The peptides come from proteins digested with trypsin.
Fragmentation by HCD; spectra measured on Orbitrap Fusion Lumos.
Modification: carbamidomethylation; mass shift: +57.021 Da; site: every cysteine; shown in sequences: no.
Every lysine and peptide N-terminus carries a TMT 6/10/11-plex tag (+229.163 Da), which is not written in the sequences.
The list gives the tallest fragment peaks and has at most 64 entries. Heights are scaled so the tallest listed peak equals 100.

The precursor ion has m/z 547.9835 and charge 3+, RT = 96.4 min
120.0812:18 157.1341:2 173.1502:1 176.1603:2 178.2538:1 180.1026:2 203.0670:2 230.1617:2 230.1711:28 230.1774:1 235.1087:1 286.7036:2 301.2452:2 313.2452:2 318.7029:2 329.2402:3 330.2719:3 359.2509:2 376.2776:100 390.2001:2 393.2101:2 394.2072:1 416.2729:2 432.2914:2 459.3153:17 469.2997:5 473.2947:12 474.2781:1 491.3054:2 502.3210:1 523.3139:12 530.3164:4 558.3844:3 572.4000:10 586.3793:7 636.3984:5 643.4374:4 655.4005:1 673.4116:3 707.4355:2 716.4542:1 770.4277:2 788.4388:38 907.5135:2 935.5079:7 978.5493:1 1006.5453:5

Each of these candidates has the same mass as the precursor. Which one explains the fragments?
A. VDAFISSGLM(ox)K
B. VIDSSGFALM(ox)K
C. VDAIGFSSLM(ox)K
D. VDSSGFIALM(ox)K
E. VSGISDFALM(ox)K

The answer is E, VSGISDFALM(ox)K. Matches among the b and y ions: 6 for A, 9 for B, 6 for C, 8 for D and 13 for E.

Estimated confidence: firm, 99%
Fragment annotation: immonium F 120.0812, internal-SD 203.0670, tag ion 230.1711, y3-CH4SO^2 286.7036, a1 301.2452, y3^2 318.7029, b1 329.2402, y1-NH3 359.2509, y1 376.2776, b2 416.2729, y2-CH4SO 459.3153, b3 473.2947, y2 523.3139, a4 558.3844, y3-CH4SO 572.4000, b4 586.3793, y3 636.3984, y4-CH4SO 643.4374, b5-H2O 655.4005, b5 673.4116, y4 707.4355, b6-H2O 770.4277, b6 788.4388, a7 907.5135, b7 935.5079, a8 978.5493, b8 1006.5453